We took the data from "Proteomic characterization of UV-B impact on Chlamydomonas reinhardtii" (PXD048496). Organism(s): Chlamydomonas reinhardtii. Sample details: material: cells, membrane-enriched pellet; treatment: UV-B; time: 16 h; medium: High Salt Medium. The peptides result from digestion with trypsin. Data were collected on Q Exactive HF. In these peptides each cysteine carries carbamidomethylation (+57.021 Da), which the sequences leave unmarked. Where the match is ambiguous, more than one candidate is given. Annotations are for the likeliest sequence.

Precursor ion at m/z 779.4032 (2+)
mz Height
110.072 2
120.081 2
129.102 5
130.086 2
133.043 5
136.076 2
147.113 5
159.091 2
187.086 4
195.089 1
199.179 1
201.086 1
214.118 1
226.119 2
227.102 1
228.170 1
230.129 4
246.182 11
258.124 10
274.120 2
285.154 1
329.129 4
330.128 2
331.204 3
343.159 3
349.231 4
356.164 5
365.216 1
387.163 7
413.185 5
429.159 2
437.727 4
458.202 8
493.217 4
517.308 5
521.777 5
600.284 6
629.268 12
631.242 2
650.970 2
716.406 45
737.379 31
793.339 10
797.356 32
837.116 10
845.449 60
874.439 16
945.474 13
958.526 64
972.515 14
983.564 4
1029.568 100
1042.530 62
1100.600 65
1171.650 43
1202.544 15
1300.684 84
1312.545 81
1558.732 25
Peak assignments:
m/z 1029.568: y_10
m/z 1300.684: y_13
m/z 1100.600: y_11
m/z 958.526: y_9
m/z 845.449: y_8
m/z 716.406: y_7
m/z 1171.650: y_12
m/z 258.124: b_2
m/z 458.202: b_4
m/z 387.163: b_3
m/z 600.284: b_6
m/z 517.308: y_5
m/z 230.129: a_2
m/z 343.159: EAAA internal
m/z 331.204: y_3
m/z 159.091: Imm-W
m/z 214.118: AAA internal
m/z 201.086: EA internal
Suggested sequence: AWEAAALEAQSVGVR [0.99]
Calculated mass: 1556.7947 Da
Share of listed intensity explained: 55%
Bonds covered: 9 of 14
From protein: Uncharacterized protein (CHLRE_05g233305v5, A0A2K3DRU1)
Position in protein: 232-246
Protein's organism: Chlamydomonas reinhardtii
Order taken from the database: A1-W2, A9-Q10, S11-V12, G13-R15